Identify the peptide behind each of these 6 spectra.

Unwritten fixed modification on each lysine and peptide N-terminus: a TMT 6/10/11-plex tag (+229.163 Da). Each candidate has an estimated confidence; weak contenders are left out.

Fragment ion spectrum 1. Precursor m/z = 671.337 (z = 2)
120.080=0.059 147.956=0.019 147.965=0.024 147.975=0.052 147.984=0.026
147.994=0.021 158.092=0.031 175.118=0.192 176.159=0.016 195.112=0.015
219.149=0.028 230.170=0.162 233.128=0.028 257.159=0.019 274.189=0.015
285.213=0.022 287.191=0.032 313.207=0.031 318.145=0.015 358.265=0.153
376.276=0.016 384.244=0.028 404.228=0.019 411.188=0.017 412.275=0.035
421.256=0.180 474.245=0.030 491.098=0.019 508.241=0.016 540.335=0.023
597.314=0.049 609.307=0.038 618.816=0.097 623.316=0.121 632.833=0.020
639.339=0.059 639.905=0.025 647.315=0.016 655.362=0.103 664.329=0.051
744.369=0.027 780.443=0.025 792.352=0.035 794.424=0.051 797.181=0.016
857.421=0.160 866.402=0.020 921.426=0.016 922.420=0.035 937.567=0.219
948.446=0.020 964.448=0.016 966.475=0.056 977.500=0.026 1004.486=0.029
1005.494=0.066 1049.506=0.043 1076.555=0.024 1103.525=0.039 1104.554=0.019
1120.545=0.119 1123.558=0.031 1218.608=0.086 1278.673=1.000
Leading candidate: M[Oxidation]VQDSDFVR
Match probability: 0.99
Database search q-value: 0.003
Identified fragments:
| m/z | ion |
|---|---|
| 120.080 | imm F |
| 158.092 | y1-NH3 |
| 175.118 | y1 |
| 230.170 | whole tag |
| 257.159 | y2-NH3 |
| 274.189 | y2 |
| 404.228 | y3-NH3 |
| 412.275 | b2-CH4SO |
| 421.256 | y3 |
| 540.335 | b3-CH4SO |
| 623.316 | y5 |
| 639.339 | precursor-CH4SO^2 |
| 655.362 | b4-CH4SO |
| 857.421 | b6-CH4SO |
| 866.402 | y7 |
| 921.426 | b6 |
| 948.446 | y8-NH3 |
| 1004.486 | b7-CH4SO |

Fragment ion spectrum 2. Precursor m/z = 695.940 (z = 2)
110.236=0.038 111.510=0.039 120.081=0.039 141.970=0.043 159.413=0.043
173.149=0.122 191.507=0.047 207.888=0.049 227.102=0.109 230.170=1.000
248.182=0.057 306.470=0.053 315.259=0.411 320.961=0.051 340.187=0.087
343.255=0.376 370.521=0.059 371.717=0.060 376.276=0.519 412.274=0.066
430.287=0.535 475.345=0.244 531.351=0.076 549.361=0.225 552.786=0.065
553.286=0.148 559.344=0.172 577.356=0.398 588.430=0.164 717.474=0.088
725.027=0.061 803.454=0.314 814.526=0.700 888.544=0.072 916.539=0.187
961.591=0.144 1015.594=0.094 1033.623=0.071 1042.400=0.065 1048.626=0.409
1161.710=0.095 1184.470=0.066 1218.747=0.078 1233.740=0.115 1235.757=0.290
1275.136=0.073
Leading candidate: ISFPEIVK
Match probability: 0.99
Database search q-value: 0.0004
Identified fragments:
| m/z | ion |
|---|---|
| 120.081 | imm F |
| 227.102 | int. PE |
| 230.170 | whole tag |
| 315.259 | a1 |
| 340.187 | int. PEI |
| 343.255 | b1 |
| 376.276 | y1 |
| 412.274 | b2-H2O |
| 430.287 | b2 |
| 475.345 | y2 |
| 549.361 | a3 |
| 559.344 | b3-H2O |
| 577.356 | b3 |
| 588.430 | y3 |
| 717.474 | y4 |
| 803.454 | b5 |
| 814.526 | y5 |
| 888.544 | a6 |
| 916.539 | b6 |
| 961.591 | y6 |
| 1048.626 | y7 |

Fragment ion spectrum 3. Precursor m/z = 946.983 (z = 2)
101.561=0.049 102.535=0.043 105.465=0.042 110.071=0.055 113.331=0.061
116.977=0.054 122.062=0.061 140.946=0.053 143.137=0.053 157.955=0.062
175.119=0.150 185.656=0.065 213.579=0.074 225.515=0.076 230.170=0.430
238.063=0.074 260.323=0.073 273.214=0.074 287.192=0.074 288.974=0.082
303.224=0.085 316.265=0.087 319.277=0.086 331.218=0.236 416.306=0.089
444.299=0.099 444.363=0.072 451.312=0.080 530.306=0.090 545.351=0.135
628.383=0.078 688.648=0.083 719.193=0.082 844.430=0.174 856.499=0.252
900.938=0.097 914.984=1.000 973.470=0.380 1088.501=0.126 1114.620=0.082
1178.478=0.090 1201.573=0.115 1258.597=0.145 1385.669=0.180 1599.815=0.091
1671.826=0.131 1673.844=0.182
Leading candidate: TITM[Oxidation]LDEQGEQLNR
Match probability: 0.99
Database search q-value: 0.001
Identified fragments:
| m/z | ion |
|---|---|
| 175.119 | y1 |
| 230.170 | whole tag |
| 303.224 | a1 |
| 331.218 | b1 |
| 416.306 | a2 |
| 444.299 | b2 |
| 530.306 | y4 |
| 545.351 | b3 |
| 628.383 | b4-CH4SO |
| 844.430 | y7 |
| 856.499 | b6-CH4SO |
| 914.984 | precursor-CH4SO^2 |
| 973.470 | y8 |
| 1088.501 | y9 |
| 1201.573 | y10 |
| 1385.669 | y12-CH4SO |

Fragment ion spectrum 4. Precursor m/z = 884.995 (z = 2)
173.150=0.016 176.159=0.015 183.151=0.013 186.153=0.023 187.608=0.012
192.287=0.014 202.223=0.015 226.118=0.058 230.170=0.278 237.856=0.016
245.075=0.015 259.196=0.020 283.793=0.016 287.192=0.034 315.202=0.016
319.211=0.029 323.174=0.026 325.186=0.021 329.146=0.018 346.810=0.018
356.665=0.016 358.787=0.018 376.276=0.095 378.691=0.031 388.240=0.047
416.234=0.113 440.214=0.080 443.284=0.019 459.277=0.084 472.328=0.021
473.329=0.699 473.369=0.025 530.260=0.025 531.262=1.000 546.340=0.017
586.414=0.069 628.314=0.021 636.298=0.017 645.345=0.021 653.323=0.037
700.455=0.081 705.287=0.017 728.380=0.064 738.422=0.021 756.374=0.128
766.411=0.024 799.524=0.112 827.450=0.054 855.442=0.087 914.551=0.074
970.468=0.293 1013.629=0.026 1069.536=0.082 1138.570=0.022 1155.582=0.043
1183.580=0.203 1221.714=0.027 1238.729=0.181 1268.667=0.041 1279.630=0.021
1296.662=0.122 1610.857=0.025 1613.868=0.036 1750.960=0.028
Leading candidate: GEDPQVDVNLPK
Match probability: 0.99
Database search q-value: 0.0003
Identified fragments:
| m/z | ion |
|---|---|
| 226.118 | int. PQ |
| 230.170 | whole tag |
| 245.075 | int. ED |
| 259.196 | a1 |
| 287.192 | b1 |
| 325.186 | int. PQV |
| 329.146 | int. DVN |
| 376.276 | y1 |
| 388.240 | a2 |
| 416.234 | b2 |
| 440.214 | int. DPQV |
| 473.329 | y2 |
| 531.262 | b3 |
| 586.414 | y3 |
| 628.314 | b4 |
| 653.323 | int. PQVDVN |
| 700.455 | y4 |
| 728.380 | a5 |
| 756.374 | b5 |
| 799.524 | y5 |
| 827.450 | a6 |
| 855.442 | b6 |
| 914.551 | y6 |
| 970.468 | b7 |
| 1013.629 | y7 |
| 1069.536 | b8 |
| 1155.582 | a9 |
| 1183.580 | b9 |
| 1221.714 | y9-NH3 |
| 1238.729 | y9 |
| 1268.667 | a10 |
| 1279.630 | b10-NH3 |
| 1296.662 | b10 |

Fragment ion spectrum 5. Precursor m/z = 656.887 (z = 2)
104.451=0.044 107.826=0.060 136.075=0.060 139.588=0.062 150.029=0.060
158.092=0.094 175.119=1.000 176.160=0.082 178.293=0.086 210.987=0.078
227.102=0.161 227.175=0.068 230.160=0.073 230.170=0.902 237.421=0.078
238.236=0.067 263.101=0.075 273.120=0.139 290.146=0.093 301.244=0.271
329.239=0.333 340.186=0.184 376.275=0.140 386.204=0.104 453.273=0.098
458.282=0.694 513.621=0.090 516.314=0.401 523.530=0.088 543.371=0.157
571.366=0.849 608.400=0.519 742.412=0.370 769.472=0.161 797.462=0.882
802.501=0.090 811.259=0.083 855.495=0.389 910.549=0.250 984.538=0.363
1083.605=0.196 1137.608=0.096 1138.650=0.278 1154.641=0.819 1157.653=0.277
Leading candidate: VELPELLDR
Match probability: 0.99
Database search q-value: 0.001
Identified fragments:
| m/z | ion |
|---|---|
| 158.092 | y1-NH3 |
| 175.119 | y1 |
| 227.102 | int. PE |
| 227.175 | int. LL |
| 230.170 | whole tag |
| 273.120 | y2-NH3 |
| 290.146 | y2 |
| 301.244 | a1 |
| 329.239 | b1 |
| 340.186 | int. ELP |
| 386.204 | y3-NH3 |
| 453.273 | int. LPEL |
| 458.282 | b2 |
| 516.314 | y4 |
| 543.371 | a3 |
| 571.366 | b3 |
| 742.412 | y6 |
| 797.462 | b5 |
| 855.495 | y7 |
| 910.549 | b6 |
| 984.538 | y8 |
| 1138.650 | b8 |

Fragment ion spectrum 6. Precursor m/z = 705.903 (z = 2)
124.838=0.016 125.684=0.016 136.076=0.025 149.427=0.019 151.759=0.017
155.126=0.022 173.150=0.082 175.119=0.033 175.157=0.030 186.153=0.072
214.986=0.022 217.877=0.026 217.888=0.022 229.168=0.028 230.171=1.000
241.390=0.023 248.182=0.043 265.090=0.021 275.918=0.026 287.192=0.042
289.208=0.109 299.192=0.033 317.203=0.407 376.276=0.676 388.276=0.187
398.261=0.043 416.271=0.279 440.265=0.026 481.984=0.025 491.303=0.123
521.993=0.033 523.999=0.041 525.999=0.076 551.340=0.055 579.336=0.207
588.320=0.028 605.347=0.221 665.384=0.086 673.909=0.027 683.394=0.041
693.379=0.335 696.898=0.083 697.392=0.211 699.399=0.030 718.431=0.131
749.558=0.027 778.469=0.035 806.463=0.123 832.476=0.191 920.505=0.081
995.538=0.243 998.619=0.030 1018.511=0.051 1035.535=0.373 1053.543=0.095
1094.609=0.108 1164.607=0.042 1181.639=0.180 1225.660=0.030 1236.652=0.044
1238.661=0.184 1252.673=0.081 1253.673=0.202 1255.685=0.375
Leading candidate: SVYNLNDK
Match probability: 0.99
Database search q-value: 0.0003
Identified fragments:
| m/z | ion |
|---|---|
| 136.076 | imm Y |
| 230.171 | whole tag |
| 289.208 | a1 |
| 317.203 | b1 |
| 376.276 | y1 |
| 388.276 | a2 |
| 398.261 | b2-H2O |
| 416.271 | b2 |
| 491.303 | y2 |
| 551.340 | a3 |
| 579.336 | b3 |
| 588.320 | y3-NH3 |
| 605.347 | y3 |
| 665.384 | a4 |
| 693.379 | b4 |
| 696.898 | precursor-H2O^2 |
| 697.392 | precursor-NH3^2 |
| 718.431 | y4 |
| 778.469 | a5 |
| 806.463 | b5 |
| 832.476 | y5 |
| 920.505 | b6 |
| 995.538 | y6 |
| 1018.511 | b7-NH3 |
| 1035.535 | b7 |
| 1094.609 | y7 |

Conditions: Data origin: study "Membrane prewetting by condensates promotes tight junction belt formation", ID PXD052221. Species: Canis lupus familiaris. APEX2 biotin-phenol labelling, SP3 digestion with trypsin, TMT10plex labelling, high-pH fractionation into 6 fractions, nanoLC on Orbitrap Fusion Lumos, data-dependent acquisition. For digestion, trypsin was used. Acquisition instrument: Orbitrap Fusion Lumos.